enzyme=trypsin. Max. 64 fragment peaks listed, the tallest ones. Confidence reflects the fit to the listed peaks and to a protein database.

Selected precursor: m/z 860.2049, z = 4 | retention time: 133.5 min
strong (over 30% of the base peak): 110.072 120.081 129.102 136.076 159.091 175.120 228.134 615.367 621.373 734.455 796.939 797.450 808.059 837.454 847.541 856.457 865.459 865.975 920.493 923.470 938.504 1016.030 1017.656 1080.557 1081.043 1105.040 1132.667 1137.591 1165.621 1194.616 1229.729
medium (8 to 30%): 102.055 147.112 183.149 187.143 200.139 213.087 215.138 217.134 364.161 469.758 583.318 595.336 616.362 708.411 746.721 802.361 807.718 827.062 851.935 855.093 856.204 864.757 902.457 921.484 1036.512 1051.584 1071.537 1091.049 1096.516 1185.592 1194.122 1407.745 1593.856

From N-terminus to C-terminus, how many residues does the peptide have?
The peptide has 29 residues.

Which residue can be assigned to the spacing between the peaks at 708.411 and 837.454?
Gap of 129.043 observed, consistent with residue mass 129.043 for glutamate (E).

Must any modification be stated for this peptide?
Yes. On the peptide: deamidation on N20.

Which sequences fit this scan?
VRQPNLETINLEWDHPEHPN[Deamidated]GILIGYILR
ID confidence: confident

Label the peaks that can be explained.
102.055 is imm E, 110.072 is imm H, 120.081 is b2-NH3++, 136.076 is imm Y, 159.091 is imm W, 175.120 is y1, 187.143 is internal TI-CO, 200.139 is internal NL-CO, 213.087 is internal PN[Deamidated], 215.138 is internal TI, 228.134 is internal NL, 364.161 is internal HPE, 469.758 is b8++, 583.318 is b10++, 595.336 is b5, 615.367 is y11++, 621.373 is y5, 708.411 is b6, 734.455 is y6, 796.939 is y14++, 807.718 is b20+++, 808.059 is b20+++ M+1, 837.454 is b7, 847.541 is y7, 856.457 is y15-H2O++, 865.459 is y15++, 920.493 is b8-H2O, 921.484 is b8-NH3, 923.470 is b15++, 938.504 is b8, 1016.030 is y17++, 1017.656 is y9, 1036.512 is b17++, 1051.584 is b9, 1071.537 is y18-H2O++, 1080.557 is y18++, 1096.516 is b18-NH3++, 1105.040 is b18++, 1132.667 is y10, 1165.621 is b10, 1185.592 is y20-NH3++, 1194.122 is y20++, 1194.616 is y20++ M+1, 1229.729 is y11, 1407.745 is b12, 1593.856 is b13

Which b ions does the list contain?
b5, b6, b7, b8, b9, b10, b12, b13, b15, b17, b18 and b20.

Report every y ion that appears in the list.
y1, y5, y6, y7, y9, y10, y11, y14, y15, y17, y18 and y20.

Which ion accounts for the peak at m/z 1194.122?
That peak, m/z 1194.122, is y20++: the last 20 residues (NLEWDHPEHPNGILIGYILR), charge 2+.